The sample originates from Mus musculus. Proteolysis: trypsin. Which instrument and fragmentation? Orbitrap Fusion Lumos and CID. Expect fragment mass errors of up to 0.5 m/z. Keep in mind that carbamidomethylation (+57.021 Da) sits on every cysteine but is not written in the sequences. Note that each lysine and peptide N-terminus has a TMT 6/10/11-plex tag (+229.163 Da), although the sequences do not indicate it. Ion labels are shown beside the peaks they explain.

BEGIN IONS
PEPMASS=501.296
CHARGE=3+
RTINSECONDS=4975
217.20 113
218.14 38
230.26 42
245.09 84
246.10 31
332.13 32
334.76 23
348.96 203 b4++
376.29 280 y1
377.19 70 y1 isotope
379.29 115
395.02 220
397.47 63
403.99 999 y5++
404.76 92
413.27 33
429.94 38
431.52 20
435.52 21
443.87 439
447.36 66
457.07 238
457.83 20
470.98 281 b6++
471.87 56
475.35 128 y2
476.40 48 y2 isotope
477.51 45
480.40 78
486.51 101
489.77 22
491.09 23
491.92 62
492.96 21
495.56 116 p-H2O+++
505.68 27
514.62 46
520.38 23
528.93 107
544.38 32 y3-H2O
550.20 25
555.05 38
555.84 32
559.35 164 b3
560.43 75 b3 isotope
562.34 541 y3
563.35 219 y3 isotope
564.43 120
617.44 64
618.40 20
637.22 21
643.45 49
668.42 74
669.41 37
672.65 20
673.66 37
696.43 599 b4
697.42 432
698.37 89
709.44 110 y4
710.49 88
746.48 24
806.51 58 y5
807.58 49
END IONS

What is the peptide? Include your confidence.
TVEHPFSVK
Certainty: 99%

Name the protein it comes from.
Alpha-2-macroglobulin-P (A2m, Q6GQT1), residues 220 to 228.

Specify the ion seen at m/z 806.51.
The ion y5 accounts for m/z 806.51: the last 5 residues (PFSVK), charge 1+.

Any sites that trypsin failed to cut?
Zero missed sites.